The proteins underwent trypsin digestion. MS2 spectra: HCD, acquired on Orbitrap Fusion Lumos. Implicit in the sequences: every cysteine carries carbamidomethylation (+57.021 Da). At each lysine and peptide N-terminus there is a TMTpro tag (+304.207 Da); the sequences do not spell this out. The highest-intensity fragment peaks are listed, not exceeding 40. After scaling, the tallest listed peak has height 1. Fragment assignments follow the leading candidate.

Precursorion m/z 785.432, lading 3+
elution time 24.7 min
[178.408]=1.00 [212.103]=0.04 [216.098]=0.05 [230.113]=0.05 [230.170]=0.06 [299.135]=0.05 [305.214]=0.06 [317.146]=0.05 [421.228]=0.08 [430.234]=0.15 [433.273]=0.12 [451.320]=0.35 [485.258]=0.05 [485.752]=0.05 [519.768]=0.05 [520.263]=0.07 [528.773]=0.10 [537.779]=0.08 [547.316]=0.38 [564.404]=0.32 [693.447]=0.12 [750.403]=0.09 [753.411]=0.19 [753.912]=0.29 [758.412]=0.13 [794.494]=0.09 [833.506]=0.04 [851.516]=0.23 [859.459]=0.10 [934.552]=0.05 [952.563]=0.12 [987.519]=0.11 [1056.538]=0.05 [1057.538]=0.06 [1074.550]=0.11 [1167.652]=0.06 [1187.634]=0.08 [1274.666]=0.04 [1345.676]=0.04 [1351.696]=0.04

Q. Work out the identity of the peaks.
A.
| m/z | ion |
|---|---|
| 212.10 | int(NP) |
| 216.10 | int(NT) |
| 230.11 | int(TQ) |
| 299.14 | int(TQS-H2O) |
| 305.21 | cleaved tag |
| 317.15 | int(TQS) |
| 433.27 | b1 |
| 451.32 | y1 |
| 547.32 | b2 |
| 564.40 | y2 |
| 693.45 | y3 |
| 758.41 | b4 |
| 794.49 | y4 |
| 833.51 | y5-H2O |
| 851.52 | y5 |
| 859.46 | b5 |
| 934.55 | y6-H2O |
| 952.56 | y6 |
| 987.52 | b6 |
| 1056.54 | b7-H2O |
| 1057.54 | b7-H2O iso1 |
| 1074.55 | b7 |
| 1167.65 | y8 |
| 1187.63 | b8 |
| 1274.67 | b9 |

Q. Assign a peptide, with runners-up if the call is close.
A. QNPNTQSLSQTGTELK, probability 99%

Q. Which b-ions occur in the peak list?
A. b1, b2, b4, b5, b6, b7, b8 and b9.

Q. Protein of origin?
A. ATP-dependent DNA helicase DDX11 (DDX11, Q96FC9), residues 461 to 476 (shared; other genes: 1).

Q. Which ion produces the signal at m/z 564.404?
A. m/z 564.404, ion y2, the last 2 residues (LK), charge 1+.

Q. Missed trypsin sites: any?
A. No missed cleavages.